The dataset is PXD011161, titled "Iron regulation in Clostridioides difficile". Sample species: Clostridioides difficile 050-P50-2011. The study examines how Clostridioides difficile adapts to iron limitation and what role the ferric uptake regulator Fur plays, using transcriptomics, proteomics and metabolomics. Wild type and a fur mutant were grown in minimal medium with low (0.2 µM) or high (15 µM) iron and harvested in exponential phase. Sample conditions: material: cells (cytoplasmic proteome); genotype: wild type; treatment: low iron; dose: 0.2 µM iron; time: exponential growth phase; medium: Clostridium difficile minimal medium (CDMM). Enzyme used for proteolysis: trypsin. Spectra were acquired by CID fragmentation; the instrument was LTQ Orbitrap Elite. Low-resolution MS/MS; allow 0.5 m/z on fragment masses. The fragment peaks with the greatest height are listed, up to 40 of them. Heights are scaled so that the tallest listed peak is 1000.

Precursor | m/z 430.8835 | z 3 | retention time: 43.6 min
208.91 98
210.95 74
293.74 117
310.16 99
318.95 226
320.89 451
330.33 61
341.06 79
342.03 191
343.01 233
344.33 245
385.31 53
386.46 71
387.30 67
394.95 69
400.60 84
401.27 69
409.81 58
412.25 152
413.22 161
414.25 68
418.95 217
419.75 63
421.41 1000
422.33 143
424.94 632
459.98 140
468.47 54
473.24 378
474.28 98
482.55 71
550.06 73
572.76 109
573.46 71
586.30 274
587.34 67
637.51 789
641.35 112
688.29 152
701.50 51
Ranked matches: {"QAKDFDLYYK": "99%"}
Modifications: none
Formula: C61H87N13O18
Share of listed intensity explained: 21%
Order not shown by the fragments: Q1-F5, Y9-K10
Labelled peaks: y4++ 293.74; y2 310.16; b6-H2O++ 344.33; b7++ 409.81; y3 473.24; y3 13C 474.28; b9++ or y9-H2O++ 572.76; y4 586.30; y4 13C 587.34; y5 701.50